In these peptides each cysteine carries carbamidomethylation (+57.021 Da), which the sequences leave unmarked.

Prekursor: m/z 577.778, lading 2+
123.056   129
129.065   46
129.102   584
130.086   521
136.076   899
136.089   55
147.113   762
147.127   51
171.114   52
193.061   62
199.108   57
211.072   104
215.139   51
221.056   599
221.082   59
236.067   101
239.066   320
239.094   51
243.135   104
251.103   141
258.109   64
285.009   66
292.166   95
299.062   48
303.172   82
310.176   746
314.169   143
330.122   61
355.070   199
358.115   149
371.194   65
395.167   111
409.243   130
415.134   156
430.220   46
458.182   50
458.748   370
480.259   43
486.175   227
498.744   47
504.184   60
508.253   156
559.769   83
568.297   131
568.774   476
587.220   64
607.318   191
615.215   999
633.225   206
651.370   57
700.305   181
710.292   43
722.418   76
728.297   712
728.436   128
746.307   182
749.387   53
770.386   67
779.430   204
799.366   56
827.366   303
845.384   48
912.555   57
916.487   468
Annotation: 147.113 (y1), 310.176 (y2), 409.243 (y3), 651.370 (y5), 722.418 (y6), 779.430 (y7), 916.487 (y8), 458.748 (y8^2), 239.066 (b2), 504.184 (b5), 633.225 (b6), 746.307 (b7), 845.384 (b8), 129.102 (y1-H2O), 130.086 (y1-NH3), 292.166 (y2-H2O), 221.056 (b2-H2O), 358.115 (b3-H2O), 415.134 (b4-H2O), 486.175 (b5-H2O), 615.215 (b6-H2O), 728.297 (b7-H2O), 827.366 (b8-H2O), 211.072 (a2), 568.774 (parent-H2O^2), 129.065 (internal GA), 215.139 (internal EI-CO), 243.135 (internal EI), 258.109 (internal GAE), 314.169 (internal AEI), 371.194 (internal GAEI), 395.167 (internal HGAE), 136.076 (imm. Y)
Proposed sequence: TDHGAEIVYK + a sodium ion in place of a proton (+21.982 Da) (site open), 0.90
Protein match: Microtubule-associated protein tau (MAPT, P10636) | Residues: 703-712 | Species: Homo sapiens | Measured neutral mass: 1153.541 Da

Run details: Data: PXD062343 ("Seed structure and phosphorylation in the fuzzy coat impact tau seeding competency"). Organism of origin: Homo sapiens. Protein digestion was performed with trypsin. The fragmentation method was HCD, and the measurements were made on Orbitrap Exploris 480.